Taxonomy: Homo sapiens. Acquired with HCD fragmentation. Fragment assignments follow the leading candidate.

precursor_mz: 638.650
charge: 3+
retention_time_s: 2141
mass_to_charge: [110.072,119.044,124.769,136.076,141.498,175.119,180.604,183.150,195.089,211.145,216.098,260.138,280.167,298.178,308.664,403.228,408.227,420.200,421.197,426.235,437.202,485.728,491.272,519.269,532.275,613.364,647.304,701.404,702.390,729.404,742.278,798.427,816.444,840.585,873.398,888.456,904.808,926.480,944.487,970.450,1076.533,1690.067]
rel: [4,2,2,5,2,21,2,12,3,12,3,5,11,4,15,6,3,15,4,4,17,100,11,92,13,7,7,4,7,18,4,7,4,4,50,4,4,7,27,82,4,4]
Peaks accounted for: y1 175.12, y3 403.23, y4 532.28, y5 647.30, y7 873.40, y7^2+ 437.20, y8 970.45, y8^2+ 485.73, b2 195.09, b4 420.20, b5 519.27, b5^2+ 260.14, b6^2+ 308.66, b7 729.40, b8 816.44, b8-18 798.43, b9-18 926.48, a5 491.27, internal-PL-28 183.15, internal-PL 211.15, internal-SQ 216.10, internal-PLS-18 280.17, internal-PLS 298.18, internal-PLSQ 426.24, Imm-H 110.07
Proposed peptide: HGPQVPLSQPPEDELDR 99%
Elemental formula: C82H128N24O29; Explained intensity: 85%; Bond coverage: 12 of 16; Protein: Thyroid receptor-interacting protein 6 (TRIP6, Q15654); Protein positions: 242-258; Taxon: Homo sapiens; Precursor neutral mass: 1912.928 Da